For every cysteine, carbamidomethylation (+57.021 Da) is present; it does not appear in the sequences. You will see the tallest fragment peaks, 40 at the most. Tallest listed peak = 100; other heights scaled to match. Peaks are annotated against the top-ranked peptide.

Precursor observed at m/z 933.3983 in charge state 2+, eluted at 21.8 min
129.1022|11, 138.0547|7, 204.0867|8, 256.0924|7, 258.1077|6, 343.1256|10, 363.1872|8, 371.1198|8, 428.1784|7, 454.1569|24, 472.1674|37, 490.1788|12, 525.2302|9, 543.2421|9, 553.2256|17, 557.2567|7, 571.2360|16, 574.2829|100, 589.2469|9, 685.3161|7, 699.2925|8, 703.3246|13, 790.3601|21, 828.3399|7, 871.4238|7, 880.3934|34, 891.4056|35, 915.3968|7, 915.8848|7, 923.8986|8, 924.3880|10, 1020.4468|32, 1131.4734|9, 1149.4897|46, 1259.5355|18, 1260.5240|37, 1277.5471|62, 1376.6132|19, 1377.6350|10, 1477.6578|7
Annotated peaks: 574.2829 = y5 | 1277.5471 = y11 | 1149.4897 = y10 | 472.1674 = b5-H2O | 1260.5240 = y11-NH3 | 891.4056 = y8 | 1020.4468 = y9 | 790.3601 = y7 | 1376.6132 = y12 | 1259.5355 = y11-H2O | 571.2360 = b6-H2O | 703.3246 = y6 | 490.1788 = b5 | 129.1022 = y1-H2O | 924.3880 = precursor-H2O++ | 1131.4734 = y10-H2O | 589.2469 = b6 | 363.1872 = y3 | 371.1198 = b4-H2O | 699.2925 = b7-H2O | 685.3161 = y6-H2O | 828.3399 = b8-H2O | 1477.6578 = y13 | 557.2567 = y5-NH3 | 428.1784 = SEPN internal | 256.0924 = b3-H2O | 258.1077 = QE internal
Peptide candidates: {"ESGDTVQEETSEPNSEK": 0.99}
Mods: none
Cleavages seen: 10 of 16
Protein's organism: Mus musculus
Residues the ladder does not order: E1-D4, P13-N14, S15-K17

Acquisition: The biological source of the sample is Mus musculus. Proteolytic enzyme: trypsin. Instrument and fragmentation method: Orbitrap Fusion Lumos, HCD.